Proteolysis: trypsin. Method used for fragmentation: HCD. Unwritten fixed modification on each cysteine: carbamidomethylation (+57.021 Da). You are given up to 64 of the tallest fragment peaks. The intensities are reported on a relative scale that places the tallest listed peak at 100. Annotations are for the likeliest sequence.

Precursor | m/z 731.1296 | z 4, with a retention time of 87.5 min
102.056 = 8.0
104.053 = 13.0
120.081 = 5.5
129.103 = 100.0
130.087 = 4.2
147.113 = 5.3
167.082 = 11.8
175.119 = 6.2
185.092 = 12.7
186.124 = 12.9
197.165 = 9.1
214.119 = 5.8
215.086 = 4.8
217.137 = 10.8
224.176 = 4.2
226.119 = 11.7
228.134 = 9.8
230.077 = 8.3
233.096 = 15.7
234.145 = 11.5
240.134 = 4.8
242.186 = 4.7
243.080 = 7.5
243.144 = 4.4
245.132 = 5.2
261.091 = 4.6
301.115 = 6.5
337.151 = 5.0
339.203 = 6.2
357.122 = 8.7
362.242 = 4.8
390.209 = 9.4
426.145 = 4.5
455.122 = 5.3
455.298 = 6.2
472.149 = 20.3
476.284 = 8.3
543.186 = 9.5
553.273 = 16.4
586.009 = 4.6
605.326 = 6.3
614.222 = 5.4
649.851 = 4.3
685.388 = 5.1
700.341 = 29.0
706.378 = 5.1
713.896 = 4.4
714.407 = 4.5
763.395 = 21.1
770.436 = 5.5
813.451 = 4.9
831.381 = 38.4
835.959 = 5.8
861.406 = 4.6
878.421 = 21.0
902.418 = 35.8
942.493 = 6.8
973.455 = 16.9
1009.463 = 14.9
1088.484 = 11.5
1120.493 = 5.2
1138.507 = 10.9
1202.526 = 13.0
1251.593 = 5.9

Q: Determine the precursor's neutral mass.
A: 2920.489 Da, which is the difference m/z − 1.00728 multiplied by 4.

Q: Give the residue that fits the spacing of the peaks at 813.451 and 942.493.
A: Delta = 129.042; match: glutamate (E) (residue mass 129.043).

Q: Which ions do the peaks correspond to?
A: y(1)-H2O at 129.103, y(7) at 763.395, y(8) at 878.421, y(9) at 1009.463, immonium M at 104.053, y(2) at 234.145, y(10) at 1138.507, y(4) at 476.284, immonium E at 102.056, b(8) at 942.493, y(5) at 605.326, b(3)-NH3 at 339.203, b(4) at 455.298, y(11) at 1251.593, b(14)++ at 835.959, b(13)++ at 770.436, y(1) at 147.113, y(10)-H2O at 1120.493, b(6) at 685.388, y(6) at 706.378, b(7) at 813.451, y(3) at 362.242, b(2) at 242.186, y(8)-NH3 at 861.406, b(12)++ at 713.896, b(11)++ at 649.851, y(1)-NH3 at 130.087, b(2)-H2O at 224.176

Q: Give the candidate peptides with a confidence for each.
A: {"KLNVTEQEKIDKLMIEMDGTENKSK": 0.99}

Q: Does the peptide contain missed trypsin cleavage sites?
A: 4, namely after K1, K9, K12 and K23.